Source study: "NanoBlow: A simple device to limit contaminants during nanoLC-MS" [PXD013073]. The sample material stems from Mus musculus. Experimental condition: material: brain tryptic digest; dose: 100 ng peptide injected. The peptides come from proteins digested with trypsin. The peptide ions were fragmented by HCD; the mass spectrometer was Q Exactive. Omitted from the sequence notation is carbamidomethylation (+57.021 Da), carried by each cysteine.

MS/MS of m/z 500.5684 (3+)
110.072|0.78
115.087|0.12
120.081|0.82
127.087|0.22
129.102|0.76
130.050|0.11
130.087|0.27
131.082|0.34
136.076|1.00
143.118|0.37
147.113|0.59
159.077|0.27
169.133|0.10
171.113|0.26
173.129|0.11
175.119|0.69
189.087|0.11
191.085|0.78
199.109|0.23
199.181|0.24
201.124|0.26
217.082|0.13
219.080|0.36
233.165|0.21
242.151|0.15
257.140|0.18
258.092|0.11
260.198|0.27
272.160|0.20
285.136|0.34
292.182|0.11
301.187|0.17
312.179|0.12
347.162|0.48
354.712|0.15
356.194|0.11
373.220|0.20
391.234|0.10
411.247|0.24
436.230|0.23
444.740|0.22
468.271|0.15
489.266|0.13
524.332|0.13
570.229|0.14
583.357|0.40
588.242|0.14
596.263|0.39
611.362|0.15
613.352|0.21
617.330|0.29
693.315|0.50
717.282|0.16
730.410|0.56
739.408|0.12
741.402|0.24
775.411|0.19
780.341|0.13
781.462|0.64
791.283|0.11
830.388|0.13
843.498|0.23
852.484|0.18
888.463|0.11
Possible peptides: {"[Gln->pyro-Glu]-QEYDESGPSIVHR": 0.99}
Error: +9.7 ppm | Matched intensity: 18% | Cleavages seen: 6 of 12 | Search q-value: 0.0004 | Order taken from the database: Q1-G7
Marked peaks: 110.072 (Imm-H); 136.076 (Imm-Y); 175.119 (y1); 312.179 (y2); 354.712 (y6++); 411.247 (y3); 524.332 (y4); 611.362 (y5)